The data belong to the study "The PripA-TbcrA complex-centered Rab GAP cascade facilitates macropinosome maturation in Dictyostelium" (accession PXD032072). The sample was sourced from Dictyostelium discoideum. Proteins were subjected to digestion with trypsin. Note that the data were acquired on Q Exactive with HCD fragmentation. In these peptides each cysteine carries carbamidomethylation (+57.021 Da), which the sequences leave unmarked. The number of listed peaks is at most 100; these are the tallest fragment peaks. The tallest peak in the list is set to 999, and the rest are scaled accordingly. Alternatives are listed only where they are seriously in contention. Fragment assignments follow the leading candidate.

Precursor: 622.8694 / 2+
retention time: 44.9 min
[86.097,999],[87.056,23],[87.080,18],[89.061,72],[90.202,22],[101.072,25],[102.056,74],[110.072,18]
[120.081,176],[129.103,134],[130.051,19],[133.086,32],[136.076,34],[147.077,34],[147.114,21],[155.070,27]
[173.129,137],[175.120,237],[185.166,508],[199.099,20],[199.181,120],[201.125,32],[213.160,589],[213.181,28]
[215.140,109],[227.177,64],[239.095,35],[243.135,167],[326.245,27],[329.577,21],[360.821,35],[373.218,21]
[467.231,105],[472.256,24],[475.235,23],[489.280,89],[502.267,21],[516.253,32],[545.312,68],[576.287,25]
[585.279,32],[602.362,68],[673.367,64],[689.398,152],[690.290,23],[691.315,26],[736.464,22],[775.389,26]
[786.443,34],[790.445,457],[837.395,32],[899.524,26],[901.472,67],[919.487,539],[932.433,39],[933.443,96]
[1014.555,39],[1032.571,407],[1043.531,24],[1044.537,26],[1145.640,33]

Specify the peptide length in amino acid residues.
A total of 11 residues.

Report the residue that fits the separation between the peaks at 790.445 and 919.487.
Gap: 129.042 | Match: glutamate (E) | Residue mass: 129.043

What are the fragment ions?
175.120: y1, 489.280: y4, 602.362: y5, 689.398: y6, 790.445: y7, 919.487: y8, 1032.571: y9, 213.160: b2, 326.245: b3, 472.256: y4-NH3, 901.472: y8-H2O, 1014.555: y9-H2O, 185.166: a2, 173.129: int(SI-CO), 199.181: int(LI-CO), 201.125: int(SI), 215.140: int(IE-CO), 227.177: int(LI), 243.135: int(IE), 86.097: immonium L/I, 87.056: immonium N, 102.056: immonium E

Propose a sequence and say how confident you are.
VLIETSINSIR [99%]

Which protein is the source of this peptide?
Actin-related protein 2/3 complex subunit 4 (arcD, O96625), residues 61 to 71.

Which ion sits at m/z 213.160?
The m/z 213.160 peak is b2, meaning the first 2 residues (VL), charge 1+.

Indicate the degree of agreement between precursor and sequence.
The error is +8.5 ppm relative to the theoretical m/z of 622.8641.

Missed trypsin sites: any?
No missed cleavages.